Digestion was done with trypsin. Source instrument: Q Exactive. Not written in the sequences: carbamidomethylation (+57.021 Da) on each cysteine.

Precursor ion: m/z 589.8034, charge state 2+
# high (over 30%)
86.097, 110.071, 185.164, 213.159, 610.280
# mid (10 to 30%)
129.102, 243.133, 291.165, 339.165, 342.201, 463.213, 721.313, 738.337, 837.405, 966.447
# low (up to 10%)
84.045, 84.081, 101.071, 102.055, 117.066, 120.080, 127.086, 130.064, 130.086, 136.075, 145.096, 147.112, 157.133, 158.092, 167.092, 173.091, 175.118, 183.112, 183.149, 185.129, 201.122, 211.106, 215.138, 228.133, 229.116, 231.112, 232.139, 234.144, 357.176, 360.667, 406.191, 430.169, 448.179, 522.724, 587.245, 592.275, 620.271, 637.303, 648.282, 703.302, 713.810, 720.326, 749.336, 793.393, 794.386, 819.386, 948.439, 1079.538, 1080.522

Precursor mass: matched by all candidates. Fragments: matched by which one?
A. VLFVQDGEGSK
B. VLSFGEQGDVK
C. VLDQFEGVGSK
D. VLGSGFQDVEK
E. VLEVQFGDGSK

E.

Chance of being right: 0.99
Labelled peaks:
- 147.112: y1
- 234.144: y2
- 291.165: y3
- 406.191: y4
- 463.213: y5
- 610.280: y6
- 738.337: y7
- 837.405: y8
- 966.447: y9
- 1079.538: y10
- 213.159: b2
- 342.201: b3
- 129.102: y1-H2O
- 130.086: y1-NH3
- 592.275: y6-H2O
- 720.326: y7-H2O
- 721.313: y7-NH3
- 360.667: y7-H2O 2+
- 948.439: y9-H2O
- 185.164: a2
- 201.122: internal EV-CO
- 211.106: internal EV-H2O
- 215.138: internal LE-CO
- 228.133: internal VQ
- 229.116: internal EV
- 243.133: internal LE
- 339.165: internal EVQ-H2O
- 357.176: internal EVQ
- 448.179: internal QFGD
- 84.045: imm. E-H2O
- 84.081: imm. K-NH3
- 86.097: imm. L/I
- 101.071: imm. Q
- 102.055: imm. E
- 120.080: imm. F